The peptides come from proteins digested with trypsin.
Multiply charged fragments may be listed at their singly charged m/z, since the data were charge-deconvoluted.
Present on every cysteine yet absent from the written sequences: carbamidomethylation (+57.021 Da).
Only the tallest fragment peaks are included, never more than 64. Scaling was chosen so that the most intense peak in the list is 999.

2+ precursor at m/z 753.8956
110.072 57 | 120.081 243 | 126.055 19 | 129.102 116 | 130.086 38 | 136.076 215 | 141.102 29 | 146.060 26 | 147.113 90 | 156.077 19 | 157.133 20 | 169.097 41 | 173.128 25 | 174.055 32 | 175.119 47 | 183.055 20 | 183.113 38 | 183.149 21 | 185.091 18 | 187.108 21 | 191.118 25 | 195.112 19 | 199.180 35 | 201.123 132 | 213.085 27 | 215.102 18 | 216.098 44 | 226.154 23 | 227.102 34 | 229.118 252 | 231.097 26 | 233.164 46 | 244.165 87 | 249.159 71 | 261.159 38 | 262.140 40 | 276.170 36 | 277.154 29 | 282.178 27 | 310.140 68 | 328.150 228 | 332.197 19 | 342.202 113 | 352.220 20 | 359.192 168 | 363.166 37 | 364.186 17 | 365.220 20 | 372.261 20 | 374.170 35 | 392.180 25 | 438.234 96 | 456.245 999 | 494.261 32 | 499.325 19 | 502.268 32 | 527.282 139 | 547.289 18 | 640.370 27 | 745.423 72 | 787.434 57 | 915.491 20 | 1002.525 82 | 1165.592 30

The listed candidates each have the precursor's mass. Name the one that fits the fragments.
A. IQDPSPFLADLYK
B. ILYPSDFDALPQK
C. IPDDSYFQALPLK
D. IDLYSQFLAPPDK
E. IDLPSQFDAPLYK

The answer is D. b and y ions that find a matching peak: 2 for A, 1 for B, 1 for C, 12 for D and 4 for E.

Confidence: very strong
Assignments: [(120.081, "immonium F"), (129.102, "y1-H2O"), (130.086, "y1-NH3"), (136.076, "immonium Y"), (141.102, "int AP-CO"), (147.113, "y1"), (169.097, "int AP"), (185.091, "int PD-CO"), (195.112, "int PP"), (201.123, "a2"), (213.085, "int PD"), (216.098, "int SQ"), (229.118, "b2"), (233.164, "int FL-CO"), (249.159, "int LY-CO"), (261.159, "int FL"), (262.140, "y2"), (277.154, "int LY"), (310.140, "int PPD"), (332.197, "int FLA"), (342.202, "b3"), (359.192, "y3"), (363.166, "int SQF"), (364.186, "int LYS"), (392.180, "int DLY"), (438.234, "y4-H2O"), (456.245, "y4"), (527.282, "y5"), (640.370, "y6"), (787.434, "y7"), (915.491, "y8"), (1002.525, "y9"), (1165.592, "y10")]